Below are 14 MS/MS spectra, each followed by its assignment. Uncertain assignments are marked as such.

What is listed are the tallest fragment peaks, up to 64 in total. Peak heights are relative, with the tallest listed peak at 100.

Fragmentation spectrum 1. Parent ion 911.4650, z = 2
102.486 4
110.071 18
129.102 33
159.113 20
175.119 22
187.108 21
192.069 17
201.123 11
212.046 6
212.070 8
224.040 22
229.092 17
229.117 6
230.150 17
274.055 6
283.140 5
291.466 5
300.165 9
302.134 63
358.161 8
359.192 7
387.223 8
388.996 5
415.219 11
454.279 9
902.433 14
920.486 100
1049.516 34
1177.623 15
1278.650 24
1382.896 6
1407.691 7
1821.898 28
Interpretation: SVDIETKEPFSASIE(me)R - 85%
Calculated mass: 1820.9156 Da
Explained intensity: 68%
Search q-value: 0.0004
Measured neutral mass: 1820.915 Da
Ions assigned:
159.113 → a2+
175.119 → y1+
187.108 → b2+
201.123 → int SI
229.117 → int DI
230.150 → int TK
300.165 → y2-H2O+
302.134 → b3+
358.161 → int DIE
359.192 → int ETK
387.223 → a4+
415.219 → b4+
902.433 → b8+
920.486 → y8+
1049.516 → y9+
1177.623 → y10+
1278.650 → y11+
1407.691 → y12+

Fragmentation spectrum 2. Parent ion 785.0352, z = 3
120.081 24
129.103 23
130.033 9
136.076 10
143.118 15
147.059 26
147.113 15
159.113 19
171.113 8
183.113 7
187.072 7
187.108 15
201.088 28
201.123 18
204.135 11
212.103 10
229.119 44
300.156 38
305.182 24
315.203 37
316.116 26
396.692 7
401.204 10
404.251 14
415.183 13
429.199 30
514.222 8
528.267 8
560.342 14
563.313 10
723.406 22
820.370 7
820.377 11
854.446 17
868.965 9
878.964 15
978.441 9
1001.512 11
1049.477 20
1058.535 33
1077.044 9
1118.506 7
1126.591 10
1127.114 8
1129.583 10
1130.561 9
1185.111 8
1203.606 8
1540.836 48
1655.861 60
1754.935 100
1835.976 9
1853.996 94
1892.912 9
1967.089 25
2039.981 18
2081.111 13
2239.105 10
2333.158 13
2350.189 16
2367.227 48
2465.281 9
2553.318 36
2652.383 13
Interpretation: KAC[+71.0371]AM[+15.9949]DISAAC[+71.0371]AGFMYGVVTGK as its M+1 isotope - 90%
Measured neutral mass: 2352.084 Da (M+1 peak)
Ions assigned:
120.081 → F immonium
129.103 → y1-H2O+
136.076 → Y immonium
147.113 → y1+
183.113 → b2-NH3+
187.108 → y2-NH3+
204.135 → y2+
305.182 → y3+
404.251 → y4+
560.342 → y6+
723.406 → y7+
820.370 → b7+
854.446 → y8+
978.441 → b9+
1001.512 → y9+
1049.477 → b10+
1058.535 → y10+
1129.583 → y11+

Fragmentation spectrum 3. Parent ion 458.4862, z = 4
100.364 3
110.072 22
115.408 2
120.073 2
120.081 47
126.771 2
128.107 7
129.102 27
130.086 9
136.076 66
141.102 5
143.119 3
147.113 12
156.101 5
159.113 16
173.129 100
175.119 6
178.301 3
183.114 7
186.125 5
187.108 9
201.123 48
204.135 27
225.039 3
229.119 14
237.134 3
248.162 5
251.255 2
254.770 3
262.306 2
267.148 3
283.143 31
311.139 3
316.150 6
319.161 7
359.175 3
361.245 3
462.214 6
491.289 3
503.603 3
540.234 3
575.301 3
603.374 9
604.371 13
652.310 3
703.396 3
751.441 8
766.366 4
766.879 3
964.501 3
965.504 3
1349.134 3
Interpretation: VSIDISDHFNKLE(me)DGK - 85%
Calculated mass: 1829.9159 Da
Explained intensity: 36%
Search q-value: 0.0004
Measured neutral mass: 1829.916 Da
Ions assigned:
110.072 → H immonium
120.081 → F immonium
129.102 → y1-H2O+
130.086 → y1-NH3+
147.113 → y1+
159.113 → a2+
186.125 → y2-H2O+
187.108 → b2+
204.135 → y2+
316.150 → int SID
319.161 → y3+
462.214 → y4+
575.301 → y5+
652.310 → y11++
703.396 → y6+
766.366 → y13++
964.501 → y8+
965.504 → y8+ M+1

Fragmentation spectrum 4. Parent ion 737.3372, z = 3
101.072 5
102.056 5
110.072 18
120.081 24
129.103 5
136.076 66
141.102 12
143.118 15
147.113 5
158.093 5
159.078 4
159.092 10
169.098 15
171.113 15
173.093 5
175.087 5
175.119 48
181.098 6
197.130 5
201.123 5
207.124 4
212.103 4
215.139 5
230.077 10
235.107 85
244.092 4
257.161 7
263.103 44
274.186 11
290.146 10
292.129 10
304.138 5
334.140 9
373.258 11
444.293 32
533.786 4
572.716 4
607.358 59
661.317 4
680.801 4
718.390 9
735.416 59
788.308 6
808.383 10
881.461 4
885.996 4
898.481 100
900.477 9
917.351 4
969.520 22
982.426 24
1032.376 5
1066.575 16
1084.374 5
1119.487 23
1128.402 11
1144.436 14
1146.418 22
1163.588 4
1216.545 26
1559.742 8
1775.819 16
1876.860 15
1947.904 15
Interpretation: DFATSELEDNPAYQYAVVR + a sodium ion in place of a proton (+21.982 Da) (site open) - 90%
Measured neutral mass: 2208.990 Da
Ions assigned:
101.072 → Q immonium
102.056 → E immonium
120.081 → F immonium
136.076 → Y immonium
141.102 → int PA-CO
143.118 → int AV-CO
158.093 → y1-NH3+
169.098 → int PA
171.113 → int AV
173.093 → int AT
175.119 → y1+
212.103 → int NP
230.077 → int DN
235.107 → a2+
257.161 → y2-NH3+
263.103 → b2+
274.186 → y2+
292.129 → int YQ
334.140 → b3+
373.258 → y3+
444.293 → y4+
533.786 → y9++
607.358 → y5+
718.390 → y6-NH3+
735.416 → y6+
881.461 → y7-NH3+
898.481 → y7+
969.520 → y8+
1066.575 → y9+
1144.436 → b10+
1163.588 → y10-NH3+
1559.742 → y13+
1775.819 → y15+
1876.860 → y16+
1947.904 → y17+

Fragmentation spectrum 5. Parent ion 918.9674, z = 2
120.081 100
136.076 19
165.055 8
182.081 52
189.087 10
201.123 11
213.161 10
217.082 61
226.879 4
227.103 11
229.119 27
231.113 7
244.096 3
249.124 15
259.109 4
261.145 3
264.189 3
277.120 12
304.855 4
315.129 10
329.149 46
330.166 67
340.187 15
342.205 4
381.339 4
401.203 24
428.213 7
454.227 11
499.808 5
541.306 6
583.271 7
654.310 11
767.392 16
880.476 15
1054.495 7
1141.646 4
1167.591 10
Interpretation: SELAPEINEALIVEFY - 90%
Calculated mass: 1835.9193 Da
Explained intensity: 86%
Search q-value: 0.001
Measured neutral mass: 1835.920 Da
Ions assigned:
120.081 → F immonium
136.076 → Y immonium
182.081 → y1+
189.087 → a2+
201.123 → int VE-CO
213.161 → int IV
217.082 → b2+
227.103 → int PE
229.119 → int VE
249.124 → int EF-CO
259.109 → int EF-H2O
277.120 → int EF
315.129 → int NEA
329.149 → y2+
330.166 → b3+
340.187 → int PEI
342.205 → int IVE
401.203 → b4+
428.213 → int INEA
454.227 → int PEIN
583.271 → int PEINE
654.310 → int PEINEA
1167.591 → b11+

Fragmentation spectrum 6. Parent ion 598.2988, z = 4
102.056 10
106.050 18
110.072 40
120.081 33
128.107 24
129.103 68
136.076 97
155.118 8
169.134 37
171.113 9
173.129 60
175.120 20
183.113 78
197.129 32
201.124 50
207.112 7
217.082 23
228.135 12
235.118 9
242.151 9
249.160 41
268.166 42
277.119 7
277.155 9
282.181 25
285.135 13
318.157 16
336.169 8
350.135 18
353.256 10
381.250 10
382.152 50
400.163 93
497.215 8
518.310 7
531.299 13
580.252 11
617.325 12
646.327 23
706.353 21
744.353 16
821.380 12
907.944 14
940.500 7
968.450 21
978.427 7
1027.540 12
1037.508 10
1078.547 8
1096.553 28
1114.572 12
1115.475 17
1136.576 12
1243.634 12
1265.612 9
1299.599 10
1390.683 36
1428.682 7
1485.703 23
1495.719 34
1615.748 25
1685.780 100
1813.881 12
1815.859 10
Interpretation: LYADLKAEGYEVLYDDRAER as its M+1 isotope - 99%
Calculated mass: 2388.1598 Da
Explained intensity: 26%
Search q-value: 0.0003
Measured neutral mass: 2389.166 Da (M+1 peak)
Ions assigned:
102.056 → E immonium
136.076 → Y immonium
175.120 → y1+
249.160 → a2+
277.155 → b2+
350.135 → int YAD
531.299 → y4+
646.327 → y5+
1037.508 → y8+
1136.576 → y9+
1265.612 → y10+
1428.682 → y11+
1485.703 → y12+
1685.780 → y14+
1813.881 → y15+

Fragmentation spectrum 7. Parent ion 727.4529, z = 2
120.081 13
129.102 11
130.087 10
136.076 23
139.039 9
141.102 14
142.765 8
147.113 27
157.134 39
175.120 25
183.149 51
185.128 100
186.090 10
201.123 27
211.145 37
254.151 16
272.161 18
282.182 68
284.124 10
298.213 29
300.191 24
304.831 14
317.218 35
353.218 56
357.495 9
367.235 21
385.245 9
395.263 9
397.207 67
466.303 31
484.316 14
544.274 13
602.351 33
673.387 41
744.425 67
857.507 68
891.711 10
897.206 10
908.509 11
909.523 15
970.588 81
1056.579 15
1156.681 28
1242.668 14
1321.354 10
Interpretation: LALSVLLAAGLDGIK - 99%
Calculated mass: 1452.8916 Da
Explained intensity: 58%
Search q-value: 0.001
Measured neutral mass: 1452.891 Da
Ions assigned:
129.102 → y1-H2O+
130.087 → y1-NH3+
147.113 → y1+
157.134 → a2+
185.128 → b2+
201.123 → int LS
254.151 → int ALS-H2O
272.161 → int ALS
298.213 → b3+
300.191 → y3-NH3+
317.218 → y3+
367.235 → b4-H2O+
385.245 → b4+
466.303 → b5-H2O+
484.316 → b5+
602.351 → y6+
673.387 → y7+
744.425 → y8+
857.507 → y9+
970.588 → y10+
1156.681 → y12+

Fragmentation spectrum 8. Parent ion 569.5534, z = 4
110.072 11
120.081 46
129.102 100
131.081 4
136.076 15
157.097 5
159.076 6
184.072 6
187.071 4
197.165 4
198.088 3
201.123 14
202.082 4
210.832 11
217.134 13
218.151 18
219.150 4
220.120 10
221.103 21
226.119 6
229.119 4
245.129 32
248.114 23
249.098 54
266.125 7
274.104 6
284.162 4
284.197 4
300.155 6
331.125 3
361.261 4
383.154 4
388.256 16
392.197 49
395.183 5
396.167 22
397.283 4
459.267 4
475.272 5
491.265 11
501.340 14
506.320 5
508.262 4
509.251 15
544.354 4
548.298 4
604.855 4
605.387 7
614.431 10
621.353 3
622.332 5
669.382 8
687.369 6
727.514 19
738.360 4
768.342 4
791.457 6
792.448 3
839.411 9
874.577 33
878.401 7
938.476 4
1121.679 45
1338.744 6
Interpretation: MEN(deam)DQFLQKQHFLILGLAK as its M+1 isotope - 45%; alternatively MENDQ(deam)FLQKQHFLILGLAK as its M+1 isotope - 15%; alternatively MENDQFLQ(deam)KQHFLILGLAK as its M+1 isotope - 10%; alternatively MENDQFLQKQ(deam)HFLILGLAK as its M+1 isotope - 10%
Measured neutral mass: 2274.184 Da (M+1 peak)
Ions assigned for the first candidate:
110.072 → H immonium
120.081 → F immonium
129.102 → y1-H2O+
201.123 → y2-NH3+
218.151 → y2+
284.197 → int ILG
388.256 → y4+
397.283 → int LILG
501.340 → y5+
506.320 → y9++
614.431 → y6+
727.514 → y7+
874.577 → y8+

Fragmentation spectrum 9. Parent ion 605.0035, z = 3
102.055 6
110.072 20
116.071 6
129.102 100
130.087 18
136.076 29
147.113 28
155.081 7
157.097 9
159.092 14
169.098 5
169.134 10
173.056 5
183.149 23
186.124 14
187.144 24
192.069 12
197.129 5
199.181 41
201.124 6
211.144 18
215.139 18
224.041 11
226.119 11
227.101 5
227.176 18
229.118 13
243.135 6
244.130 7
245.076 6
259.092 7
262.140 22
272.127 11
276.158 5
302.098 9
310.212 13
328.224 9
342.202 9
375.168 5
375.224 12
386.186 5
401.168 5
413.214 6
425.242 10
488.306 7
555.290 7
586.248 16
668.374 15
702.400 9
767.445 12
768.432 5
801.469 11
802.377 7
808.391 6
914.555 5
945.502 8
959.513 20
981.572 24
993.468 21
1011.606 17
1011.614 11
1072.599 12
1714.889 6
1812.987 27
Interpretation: KDEE(me)TGKPLVDVILDK - 40%; alternatively KDE(me)ETGKPLVDVILDK - 40%
Measured neutral mass: 1811.989 Da
Ions assigned for the first candidate:
102.055 → E immonium
129.102 → y1-H2O+
130.087 → y1-NH3+
147.113 → y1+
226.119 → b2-H2O+
227.101 → b2-NH3+
244.130 → b2+
262.140 → y2+
375.224 → y3+
488.306 → y4+
702.400 → y6+
801.469 → y7+
914.555 → y8+
1011.606 → y9+
1812.987 → precursor+

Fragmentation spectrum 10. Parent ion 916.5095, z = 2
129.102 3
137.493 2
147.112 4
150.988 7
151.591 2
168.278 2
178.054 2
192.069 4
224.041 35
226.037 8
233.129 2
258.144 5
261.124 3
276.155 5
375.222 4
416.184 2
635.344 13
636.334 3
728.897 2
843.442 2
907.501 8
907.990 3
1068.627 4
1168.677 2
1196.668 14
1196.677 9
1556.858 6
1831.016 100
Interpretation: KRELSVLAGNQPYVEK as its M+1 isotope - 90%
Calculated mass: 1829.9999 Da
Explained intensity: 63%
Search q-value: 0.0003
Measured neutral mass: 1831.004 Da (M+1 peak)
Ions assigned:
129.102 → y1-H2O+
147.112 → y1+
258.144 → y2-H2O+
276.155 → y2+
375.222 → y3+
635.344 → y5+
728.897 → b13++
843.442 → y15-NH3++
907.501 → precursor-NH3++
1068.627 → b10+
1168.677 → a11+
1196.677 → b11+
1831.016 → precursor+

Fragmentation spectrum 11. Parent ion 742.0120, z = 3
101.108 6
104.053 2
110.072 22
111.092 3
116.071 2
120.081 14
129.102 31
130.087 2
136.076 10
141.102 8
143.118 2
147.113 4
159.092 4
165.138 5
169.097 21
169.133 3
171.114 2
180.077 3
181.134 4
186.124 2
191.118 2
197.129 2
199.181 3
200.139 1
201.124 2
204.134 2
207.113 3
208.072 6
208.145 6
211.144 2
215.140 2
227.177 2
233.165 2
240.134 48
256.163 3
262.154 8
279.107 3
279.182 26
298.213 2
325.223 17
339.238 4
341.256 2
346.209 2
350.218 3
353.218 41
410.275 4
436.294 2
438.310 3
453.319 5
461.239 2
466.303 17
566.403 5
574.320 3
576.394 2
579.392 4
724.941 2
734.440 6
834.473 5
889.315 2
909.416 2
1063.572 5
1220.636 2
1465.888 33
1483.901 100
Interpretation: YD(-h2o)GGHDFDLDSSVFLLDAAGK - 10%; alternatively YDGGHD(-h2o)FDLDSSVFLLDAAGK - 10%; alternatively YDGGHDFD(-h2o)LDSSVFLLDAAGK - 10%
Measured neutral mass: 2223.014 Da
Ions assigned for the first candidate:
101.108 → K immonium
110.072 → H immonium
120.081 → F immonium
129.102 → y1-H2O+
130.087 → y1-NH3+
136.076 → Y immonium
147.113 → y1+
186.124 → y2-H2O+
204.134 → y2+
346.209 → y4+
461.239 → y5+
574.320 → y6+
834.473 → y8+
889.315 → b8+

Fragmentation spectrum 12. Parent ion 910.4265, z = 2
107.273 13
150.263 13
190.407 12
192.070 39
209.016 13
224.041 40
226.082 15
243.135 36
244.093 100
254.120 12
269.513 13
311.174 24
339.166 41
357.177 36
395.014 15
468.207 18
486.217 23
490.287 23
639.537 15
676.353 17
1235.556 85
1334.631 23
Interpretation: ENLEVSDEEVDAELTK - 90%
Calculated mass: 1818.8371 Da
Explained intensity: 67%
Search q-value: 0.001
Measured neutral mass: 1818.838 Da
Ions assigned:
226.082 → b2-H2O+
243.135 → int LE
244.093 → b2+
339.166 → b3-H2O+
357.177 → b3+
468.207 → b4-H2O+
486.217 → b4+
490.287 → y4+
676.353 → y6+
1235.556 → y11+
1334.631 → y12+

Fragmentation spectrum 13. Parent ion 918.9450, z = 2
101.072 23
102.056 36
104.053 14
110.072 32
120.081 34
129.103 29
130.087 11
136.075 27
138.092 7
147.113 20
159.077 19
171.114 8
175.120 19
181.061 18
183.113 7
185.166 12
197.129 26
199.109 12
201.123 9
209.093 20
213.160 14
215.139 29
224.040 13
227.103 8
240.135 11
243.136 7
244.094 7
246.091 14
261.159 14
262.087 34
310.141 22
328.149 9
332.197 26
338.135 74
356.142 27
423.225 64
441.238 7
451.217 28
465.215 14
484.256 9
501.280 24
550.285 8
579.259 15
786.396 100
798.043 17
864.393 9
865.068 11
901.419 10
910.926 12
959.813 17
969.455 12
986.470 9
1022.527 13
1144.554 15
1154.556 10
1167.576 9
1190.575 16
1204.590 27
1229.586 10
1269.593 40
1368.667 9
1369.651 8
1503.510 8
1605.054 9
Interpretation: EPEIVDLAN(deam)YINGM(ox)GGK - 75%; alternatively EPEIVDLANYINGM(ox)GGK as its M+1 isotope - 10%; alternatively EPEIVDLANYIN(deam)GM(ox)GGK - 5%
Measured neutral mass: 1835.875 Da
Ions assigned for the first candidate:
102.056 → a1+
104.053 → M immonium
129.103 → y1-H2O+
130.087 → y1-NH3+
136.075 → Y immonium
147.113 → y1+
199.109 → a2+
209.093 → b2-H2O+
227.103 → b2+
261.159 → y3+
262.087 → int GM(ox)G
328.149 → a3+
338.135 → b3-H2O+
356.142 → b3+
451.217 → b4-H2O+
465.215 → y5+
550.285 → b5-H2O+
579.259 → y6+
1154.556 → y11+
1269.593 → y12+
1368.667 → y13+

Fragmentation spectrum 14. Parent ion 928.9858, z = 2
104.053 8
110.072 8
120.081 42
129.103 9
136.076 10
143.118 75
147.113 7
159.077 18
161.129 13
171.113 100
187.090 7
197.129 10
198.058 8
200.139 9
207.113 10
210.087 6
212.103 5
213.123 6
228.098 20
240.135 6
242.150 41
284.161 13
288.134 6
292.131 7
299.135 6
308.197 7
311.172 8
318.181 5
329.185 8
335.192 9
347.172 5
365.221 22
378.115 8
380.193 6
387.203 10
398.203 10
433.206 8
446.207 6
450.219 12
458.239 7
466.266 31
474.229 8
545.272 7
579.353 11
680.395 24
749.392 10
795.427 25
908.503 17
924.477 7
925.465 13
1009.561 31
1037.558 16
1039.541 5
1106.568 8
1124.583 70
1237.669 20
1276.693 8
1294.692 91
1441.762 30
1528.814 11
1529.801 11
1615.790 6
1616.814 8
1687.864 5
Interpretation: no peptide assigned
Measured neutral mass: 1855.957 Da

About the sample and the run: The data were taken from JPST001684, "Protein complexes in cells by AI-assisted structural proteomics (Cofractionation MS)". This sample is of Bacillus subtilis subsp. subtilis str. 168 origin. Cleavage enzyme: trypsin. Data acquired on Q Exactive.